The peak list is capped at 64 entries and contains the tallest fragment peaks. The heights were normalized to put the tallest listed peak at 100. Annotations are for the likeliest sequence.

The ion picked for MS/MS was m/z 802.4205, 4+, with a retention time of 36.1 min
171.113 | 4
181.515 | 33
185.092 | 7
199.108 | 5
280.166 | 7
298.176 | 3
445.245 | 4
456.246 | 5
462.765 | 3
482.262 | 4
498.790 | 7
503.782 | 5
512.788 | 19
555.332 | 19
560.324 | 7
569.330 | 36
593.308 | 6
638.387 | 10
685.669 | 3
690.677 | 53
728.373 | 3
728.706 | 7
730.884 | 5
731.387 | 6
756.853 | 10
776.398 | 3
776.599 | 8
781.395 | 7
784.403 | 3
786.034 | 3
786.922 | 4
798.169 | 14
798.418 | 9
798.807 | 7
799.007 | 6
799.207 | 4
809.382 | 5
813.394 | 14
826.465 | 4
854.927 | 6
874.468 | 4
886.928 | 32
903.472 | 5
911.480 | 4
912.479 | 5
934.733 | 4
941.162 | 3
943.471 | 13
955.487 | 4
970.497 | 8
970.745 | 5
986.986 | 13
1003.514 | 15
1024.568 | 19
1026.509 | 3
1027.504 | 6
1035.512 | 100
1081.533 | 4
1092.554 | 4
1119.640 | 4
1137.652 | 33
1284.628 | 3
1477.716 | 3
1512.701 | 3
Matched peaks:
- y5, 593.31
- y7, 809.38
- y10, 1081.53
- y14, 1512.70
- y14^2+, 756.85
- y15^2+, 813.39
- y16^2+, 886.93
- y17^2+, 943.47
- y18^2+, 986.99
- y19^2+, 1035.51
- y19^3+, 690.68
- y20^3+, 728.37
- b2, 199.11
- b9, 911.48
- b9^2+, 456.25
- b10, 1024.57
- b10^2+, 512.79
- b11, 1137.65
- b11^2+, 569.33
- y15-CH4SO^2+, 781.40
- y16-CH4SO^2+, 854.93
- y19-CH4SO^2+, 1003.51
- y19-H2O^2+, 1026.51
- b5-H2O, 482.26
- b10-H2O^2+, 503.78
- b11-H2O, 1119.64
- b11-H2O^2+, 560.32
- a2, 171.11
- prec-NH3^4+, 798.17
- int PS, 185.09
- int LPS-H2O, 280.17
- int LPS, 298.18
- int PSIF, 445.25
- y20^3+ M+1, 728.71
- prec-NH3^4+ M+1, 798.42
Likeliest peptide: TPTSIKGPELLPSIFLNDTTSGKTDGM(+15.99)TLR - fairly confident, 90%
Elemental formula: C139H232N36O48S
Theoretical neutral mass: 3205.6540 Da
Mass error: -0.4 ppm
Matched intensity: 73%
From protein: Uncharacterized protein (CHLRE_01g017650v5, A0A2K3E5X9)
Species: Chlamydomonas reinhardtii
Measured neutral mass: 3205.653 Da
Order taken from the database: T1-P2, T3-E9, N17-T20, S21-K23, T24-D25, G26-R30

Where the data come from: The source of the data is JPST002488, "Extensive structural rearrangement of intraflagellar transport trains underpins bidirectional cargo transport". Source organism: Chlamydomonas reinhardtii. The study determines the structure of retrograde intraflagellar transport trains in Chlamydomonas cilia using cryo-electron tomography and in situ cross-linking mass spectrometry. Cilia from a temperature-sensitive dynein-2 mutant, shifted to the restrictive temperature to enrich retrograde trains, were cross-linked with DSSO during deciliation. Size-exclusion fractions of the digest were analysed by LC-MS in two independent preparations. Recorded for this sample: strain: CC-4422 (dhc1b-3, mt+); genotype: dhc1b-3 temperature-sensitive dynein-2 heavy chain mutant; material: cilia; treatment: 34 °C for 10 hours, in situ DSSO cross-linking; medium: Tris-acetate-phosphate (TAP); extract: DSSO cross-linked peptides, size exclusion chromatography fraction; fraction: SEC B2. Enzyme: trypsin. MS/MS acquired on Orbitrap Eclipse.